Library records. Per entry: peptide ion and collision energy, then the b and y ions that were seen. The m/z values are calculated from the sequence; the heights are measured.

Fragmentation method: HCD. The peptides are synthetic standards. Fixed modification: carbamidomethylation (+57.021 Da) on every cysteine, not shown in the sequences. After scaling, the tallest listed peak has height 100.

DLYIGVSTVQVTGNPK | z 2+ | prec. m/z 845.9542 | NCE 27
147.113|8% <y1>
229.118|26% <b2>
244.166|11% <y2>
392.182|57% <b3>
415.230|9% <y4>
505.266|5% <b4>
516.278|14% <y5>
562.287|15% <b5>
615.346|3% <y6>
650.367|8% <y13(2+)>
661.356|11% <b6>
743.405|20% <y7>
788.441|5% <y15(2+)>
842.473|14% <y8>
943.521|22% <y9>
1030.553|64% <y10>
1129.621|16% <y11>
1186.643|100% <y12>
1299.727|20% <y13>

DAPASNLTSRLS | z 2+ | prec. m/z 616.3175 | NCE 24
187.071|2% <b2>
219.134|1% <y2>
284.124|3% <b3>
355.161|2% <b4>
442.193|1% <b5>
462.267|3% <y4>
507.254|6% <b10(2+)>
523.285|100% <y10(2+)>
558.804|1% <y11(2+)>
563.315|8% <y5>
563.796|2% <b11(2+)>
669.320|2% <b7>
676.399|3% <y6>
790.442|4% <y7>
877.474|7% <y8>
948.511|4% <y9>
1013.501|2% <b10>
1045.564|4% <y10>

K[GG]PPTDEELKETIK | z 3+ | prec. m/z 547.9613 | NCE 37
147.113|56% <y1>
260.197|15% <y2>
309.695|4% <y5(2+)>
340.198|35% <b2>
361.245|23% <y3>
366.237|10% <y6(2+)>
430.758|3% <y7(2+)>
437.251|5% <b3>
490.287|30% <y4>
495.279|7% <y8(2+)>
538.298|5% <b4>
552.793|7% <y9(2+)>
603.317|17% <y10(2+)>
618.382|42% <y5>
641.320|7% <b10(2+)>
651.843|82% <y11(2+)>
653.325|21% <b5>
700.369|100% <y12(2+)>
731.466|27% <y6>
782.368|33% <b6>
860.509|13% <y7>
911.411|19% <b7>
989.551|12% <y8>
1024.495|15% <b8>
1104.578|22% <y9>
1205.626|21% <y10>
1302.679|12% <y11>

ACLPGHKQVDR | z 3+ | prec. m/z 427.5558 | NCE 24
175.119|8% <y1>
232.075|29% <b2>
323.188|2% <y5(2+)>
345.159|4% <b3>
389.214|1% <y3>
391.717|7% <y6(2+)>
420.228|8% <y7(2+)>
468.754|100% <y8(2+)>
517.273|5% <y4>
525.296|76% <y9(2+)>
553.774|1% <b10(2+)>
605.311|15% <y10(2+)>
645.368|4% <y5>
839.448|2% <y7>
936.501|2% <y8>

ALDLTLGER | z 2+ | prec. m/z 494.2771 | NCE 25
175.119|3% <y1>
185.128|31% <b2>
300.155|33% <b3>
304.162|2% <y2>
361.183|19% <y3>
413.239|4% <b4>
458.759|3% <y8(2+)>
474.267|20% <y4>
514.287|5% <b5>
575.315|46% <y5>
627.371|2% <b6>
688.399|24% <y6>
803.426|100% <y7>
916.510|2% <y8>